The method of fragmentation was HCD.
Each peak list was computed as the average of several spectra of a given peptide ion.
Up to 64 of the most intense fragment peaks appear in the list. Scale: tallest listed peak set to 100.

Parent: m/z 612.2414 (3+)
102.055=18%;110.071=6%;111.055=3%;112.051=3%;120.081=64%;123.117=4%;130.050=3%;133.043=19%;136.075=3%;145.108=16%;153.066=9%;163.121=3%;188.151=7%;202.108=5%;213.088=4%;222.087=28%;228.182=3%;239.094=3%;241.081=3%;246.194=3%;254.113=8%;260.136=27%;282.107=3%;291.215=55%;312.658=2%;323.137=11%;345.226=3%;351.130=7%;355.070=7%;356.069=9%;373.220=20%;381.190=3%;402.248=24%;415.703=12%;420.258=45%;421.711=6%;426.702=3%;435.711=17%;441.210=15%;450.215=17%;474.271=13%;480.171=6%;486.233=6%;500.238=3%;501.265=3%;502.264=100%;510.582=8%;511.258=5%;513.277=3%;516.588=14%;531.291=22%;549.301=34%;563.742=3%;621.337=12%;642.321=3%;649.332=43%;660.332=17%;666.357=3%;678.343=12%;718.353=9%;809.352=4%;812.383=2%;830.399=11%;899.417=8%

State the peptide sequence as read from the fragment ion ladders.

The precursor's neutral mass is 1833.702 Da, given m/z 612.2414 and charge 3+.

Here is the y series, read from the C-terminus and starting from water plus a proton (19.018):
y1 291.215: +272.197 = K(+144.10)
y2 420.258: +129.043 = E
y3 549.301: +129.043 = E
y4 678.343: +129.042 = E
From the final y ion to the whole peptide (MH+): 1156.37 = an open gap

b ions, from the N-terminus, starting at a proton (1.007):
b1 260.136: +259.129 = D with the terminal +144.10
b2 373.220: +113.084 = L/I
b3 502.264: +129.044 = E
b4 649.332: +147.068 = F

Between the cleavages of b 649.332 and y 678.343, by the precursor mass: 508.04 = an open gap

Partial sequence: (itraq4)-DLEF<gap 508.04>EEEK(itraq4). L = Leu or Ile.

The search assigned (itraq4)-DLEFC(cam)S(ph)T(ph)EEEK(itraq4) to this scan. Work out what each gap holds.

508.04: C(cam)S(ph)T(ph), 508.043 by calculation
Calculated mass 1833.702 Da; observed 1833.702 Da.

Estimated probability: 0.99
Ions assigned: 102.06 is imm(E) | 120.08 is imm(F) | 133.04 is imm(C(cam)) | 145.11 is tag ion | 260.14 is b1 | 291.22 is y1 | 345.23 is a2 | 373.22 is b2 | 381.19 is y5-H3PO4^2 | 402.25 is y2-H2O | 420.26 is y2 | 474.27 is a3 | 502.26 is b3 | 531.29 is y3-H2O | 549.30 is y3 | 621.34 is a4 | 649.33 is b4 | 660.33 is y4-H2O | 678.34 is y4